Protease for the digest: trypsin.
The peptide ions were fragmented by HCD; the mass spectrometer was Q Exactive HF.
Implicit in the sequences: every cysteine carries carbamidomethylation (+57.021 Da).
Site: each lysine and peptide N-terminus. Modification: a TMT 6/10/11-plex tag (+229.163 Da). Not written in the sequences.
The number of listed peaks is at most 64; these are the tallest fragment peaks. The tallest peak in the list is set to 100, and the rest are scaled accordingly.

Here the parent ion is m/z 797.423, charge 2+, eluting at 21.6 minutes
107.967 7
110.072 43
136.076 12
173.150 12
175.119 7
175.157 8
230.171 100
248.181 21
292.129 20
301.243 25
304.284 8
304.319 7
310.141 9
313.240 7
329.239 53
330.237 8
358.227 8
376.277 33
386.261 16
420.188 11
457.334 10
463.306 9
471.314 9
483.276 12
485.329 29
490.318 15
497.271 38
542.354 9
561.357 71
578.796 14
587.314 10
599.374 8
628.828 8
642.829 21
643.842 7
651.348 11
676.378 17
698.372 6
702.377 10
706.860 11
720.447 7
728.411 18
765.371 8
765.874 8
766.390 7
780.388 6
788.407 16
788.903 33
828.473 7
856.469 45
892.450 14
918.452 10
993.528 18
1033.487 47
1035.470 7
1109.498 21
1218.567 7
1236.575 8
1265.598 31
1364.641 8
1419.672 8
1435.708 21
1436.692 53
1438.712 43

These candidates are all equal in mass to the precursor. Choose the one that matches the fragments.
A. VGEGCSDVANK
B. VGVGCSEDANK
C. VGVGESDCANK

B, that is, VGVGCSEDANK.

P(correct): 0.99
Marked peaks: cleaved tag (230.171); a1 (301.243); b1 (329.239); y1 (376.277); b2 (386.261); a3 (457.334); b3 (485.329); y2 (490.318); b4 (542.354); y3 (561.357); y4 (676.378); b5 (702.377); parent-H2O²⁺ (788.407); parent-NH3²⁺ (788.903); y6 (892.450); b7 (918.452); b8 (1033.487); y7-NH3 (1035.470); y8 (1109.498); b10 (1218.567); y10 (1265.598)